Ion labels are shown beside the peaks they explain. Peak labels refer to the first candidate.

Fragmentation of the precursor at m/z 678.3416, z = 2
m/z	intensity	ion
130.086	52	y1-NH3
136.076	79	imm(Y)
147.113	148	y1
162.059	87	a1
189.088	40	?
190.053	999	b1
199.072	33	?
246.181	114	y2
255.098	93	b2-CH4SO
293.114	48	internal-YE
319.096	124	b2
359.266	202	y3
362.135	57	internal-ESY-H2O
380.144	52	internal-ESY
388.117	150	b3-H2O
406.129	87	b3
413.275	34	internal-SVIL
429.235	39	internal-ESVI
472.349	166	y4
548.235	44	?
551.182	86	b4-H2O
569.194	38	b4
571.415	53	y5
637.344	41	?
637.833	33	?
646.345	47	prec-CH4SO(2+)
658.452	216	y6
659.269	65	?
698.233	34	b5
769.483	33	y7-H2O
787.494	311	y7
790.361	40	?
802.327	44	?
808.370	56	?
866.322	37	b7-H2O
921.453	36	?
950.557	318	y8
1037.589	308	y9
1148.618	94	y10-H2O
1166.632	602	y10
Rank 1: [Acetyl]-M[Oxidation]ESYESVILVK - 0.65; else [Acetyl]-M[Oxidation]ESYESVLLVK - 0.35
These differ only by I and L, which have the same mass.

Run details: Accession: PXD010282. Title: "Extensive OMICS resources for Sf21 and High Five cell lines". The study covers Spodoptera frugiperda and Trichoplusia ni. Sample details: strain: High Five; material: cells; extract: tryptic peptides, high pH reversed-phase prefractionated; method: MaxQuant Andromeda peak list, HCD FTMS. Proteins were digested with trypsin. Fragment m/z values are singly charged equivalents where a charge could be assigned, and as recorded otherwise.